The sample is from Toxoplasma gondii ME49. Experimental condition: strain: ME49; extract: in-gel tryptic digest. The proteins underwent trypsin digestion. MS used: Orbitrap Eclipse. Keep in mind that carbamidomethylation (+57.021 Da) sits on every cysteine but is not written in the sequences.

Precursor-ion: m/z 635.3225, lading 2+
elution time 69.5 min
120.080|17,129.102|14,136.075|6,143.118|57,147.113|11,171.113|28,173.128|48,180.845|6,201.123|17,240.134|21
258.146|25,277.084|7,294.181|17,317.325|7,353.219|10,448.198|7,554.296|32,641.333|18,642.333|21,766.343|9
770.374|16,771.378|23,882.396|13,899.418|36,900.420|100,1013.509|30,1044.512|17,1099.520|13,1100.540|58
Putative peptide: GLSIEESPYFK (0.99)
Modified residues: none; Chemical formula: C59H88N12O19; Mass error: +1.2 ppm; Matched intensity: 58%; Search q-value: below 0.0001; Organism: Toxoplasma gondii; Neutral mass: 1268.630 Da; Order not fixed by the main ion series: G1-L2, P8-Y9
Fragment matches:
immonium F	120.080
y1-H2O	129.102
immonium Y	136.075
a2	143.118
y1	147.113
b2	171.113
internal LS-CO	173.128
internal LS	201.123
b3-H2O	240.134
b3	258.146
y2	294.181
b4-H2O	353.219
y4	554.296
y5	641.333
y6	770.374
y7-NH3	882.396
y7	899.418
y9	1099.520